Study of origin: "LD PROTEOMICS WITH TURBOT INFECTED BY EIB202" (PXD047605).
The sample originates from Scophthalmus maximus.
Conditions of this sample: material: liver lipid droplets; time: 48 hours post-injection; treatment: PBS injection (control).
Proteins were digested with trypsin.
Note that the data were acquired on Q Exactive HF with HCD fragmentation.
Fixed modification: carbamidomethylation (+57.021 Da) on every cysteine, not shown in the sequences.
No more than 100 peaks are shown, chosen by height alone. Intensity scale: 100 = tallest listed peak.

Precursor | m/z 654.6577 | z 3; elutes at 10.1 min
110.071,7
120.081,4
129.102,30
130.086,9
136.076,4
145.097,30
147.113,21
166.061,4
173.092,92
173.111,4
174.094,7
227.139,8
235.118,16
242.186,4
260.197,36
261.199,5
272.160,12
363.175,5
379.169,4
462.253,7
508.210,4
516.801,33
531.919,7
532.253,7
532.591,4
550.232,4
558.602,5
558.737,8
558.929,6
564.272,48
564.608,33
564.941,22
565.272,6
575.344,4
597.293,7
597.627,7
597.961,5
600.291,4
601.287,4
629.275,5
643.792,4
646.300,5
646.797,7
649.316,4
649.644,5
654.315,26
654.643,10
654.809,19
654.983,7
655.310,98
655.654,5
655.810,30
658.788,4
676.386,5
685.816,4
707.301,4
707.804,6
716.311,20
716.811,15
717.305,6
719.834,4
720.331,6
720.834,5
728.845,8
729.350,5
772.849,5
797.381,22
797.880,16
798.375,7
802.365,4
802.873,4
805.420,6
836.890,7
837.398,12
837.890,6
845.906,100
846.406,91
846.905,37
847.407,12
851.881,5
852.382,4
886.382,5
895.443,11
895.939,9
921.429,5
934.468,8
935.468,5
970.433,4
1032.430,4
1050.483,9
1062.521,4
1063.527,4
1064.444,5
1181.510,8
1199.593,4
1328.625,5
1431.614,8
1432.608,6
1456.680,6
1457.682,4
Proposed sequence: TAVPHQEHQEETISDLK [0.99]
Modifications: none; Calculated monoisotopic mass: 1960.9490 Da; Matched intensity: 65%; Bond coverage: 14 of 16; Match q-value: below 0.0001; Neutral mass: 1960.951 Da
Marked peaks: immonium H = 110.071 | y1-H2O = 129.102 | y1-NH3 = 130.086 | a2 = 145.097 | y1 = 147.113 | b2 = 173.092 | b2 13C = 174.094 | int(PH) = 235.118 | y2-H2O = 242.186 | y2 = 260.197 | y2 13C = 261.199 | b3 = 272.160 | int(PHQ) = 363.175 | y4 = 462.253 | y14³⁺ = 564.272 | y14³⁺ 13C = 564.608 | y14³⁺ 13C2 = 564.941 | y14³⁺ 13C3 = 565.272 | y5 = 575.344 | y15³⁺ = 597.293 | y15³⁺ 13C = 597.627 | y15³⁺ 13C2 = 597.961 | y10²⁺ = 600.291 | int(PHQEH) = 629.275 | b11²⁺ = 643.792 | y6 = 676.386 | b12-NH3²⁺ = 685.816 | y12-H2O²⁺ = 719.834 | y12-NH3²⁺ = 720.331 | y12-NH3²⁺ 13C = 720.834 | y12²⁺ = 728.845 | y12²⁺ 13C = 729.350 | y13²⁺ = 797.381 | y13²⁺ 13C = 797.880 | y13²⁺ 13C2 = 798.375 | y7 = 805.420 | y14-H2O²⁺ = 836.890 | y14-NH3²⁺ = 837.398 | y14²⁺ = 845.906 | y14²⁺ 13C = 846.406 | y14²⁺ 13C2 = 846.905 | y14²⁺ 13C3 = 847.407 | b15²⁺ = 851.881 | b15²⁺ 13C = 852.382 | y15²⁺ = 895.443 | y15²⁺ 13C = 895.939 | y8 = 934.468 | y8 13C = 935.468 | y9 = 1062.521 | y9 13C = 1063.527 | y10 = 1199.593 | y11 = 1328.625 | y12 = 1456.680 | y12 13C = 1457.682